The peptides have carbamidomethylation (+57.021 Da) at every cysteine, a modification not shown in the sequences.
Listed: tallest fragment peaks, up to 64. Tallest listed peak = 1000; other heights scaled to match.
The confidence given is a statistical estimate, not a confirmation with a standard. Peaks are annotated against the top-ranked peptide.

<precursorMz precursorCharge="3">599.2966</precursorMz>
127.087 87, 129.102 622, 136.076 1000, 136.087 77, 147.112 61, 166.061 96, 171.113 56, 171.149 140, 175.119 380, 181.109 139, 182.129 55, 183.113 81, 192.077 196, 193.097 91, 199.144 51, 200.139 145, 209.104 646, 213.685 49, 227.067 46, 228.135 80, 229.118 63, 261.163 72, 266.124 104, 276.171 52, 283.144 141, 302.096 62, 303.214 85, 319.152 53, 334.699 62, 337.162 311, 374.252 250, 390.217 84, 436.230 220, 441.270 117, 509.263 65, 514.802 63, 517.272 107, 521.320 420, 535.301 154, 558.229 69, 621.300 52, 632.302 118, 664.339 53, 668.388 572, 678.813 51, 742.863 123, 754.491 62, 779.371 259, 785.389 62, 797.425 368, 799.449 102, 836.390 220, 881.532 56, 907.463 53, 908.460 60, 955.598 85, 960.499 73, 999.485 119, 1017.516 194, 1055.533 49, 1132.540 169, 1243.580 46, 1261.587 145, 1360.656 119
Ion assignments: 136.076 [imm. Y], 171.149 [VV-CO internal], 175.119 [y1], 181.109 [a2], 199.144 [VV internal], 200.139 [AK internal], 209.104 [b2], 228.135 [QV internal], 229.118 [VE internal], 261.163 [y4++], 266.124 [HQ internal], 302.096 [EDG internal], 303.214 [y2], 319.152 [b3-H2O], 334.699 [y5++], 337.162 [b3], 374.252 [y3], 390.217 [y6-H2O++], 436.230 [b4], 509.263 [y8++], 521.320 [y4], 535.301 [b5], 664.339 [b6], 668.388 [y5], 779.371 [b7], 785.389 [y13-H2O++], 797.425 [y6], 836.390 [b8], 960.499 [y7], 1017.516 [y8], 1132.540 [y9], 1243.580 [y10-H2O], 1261.587 [y10], 1360.656 [y11]
Ranking:
1. AHQVVEDGYEFFAKR | 0.99
PTMs: none
Molecular formula: C82H118N22O24
Measured neutral mass: 1794.868 Da
Order not shown by the fragments: A1-H2

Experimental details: Sample origin: Dreissena polymorpha. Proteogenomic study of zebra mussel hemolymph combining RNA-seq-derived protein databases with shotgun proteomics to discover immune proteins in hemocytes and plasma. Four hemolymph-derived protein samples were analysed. Proteins were subjected to digestion with trypsin. The spectra were recorded on Q Exactive.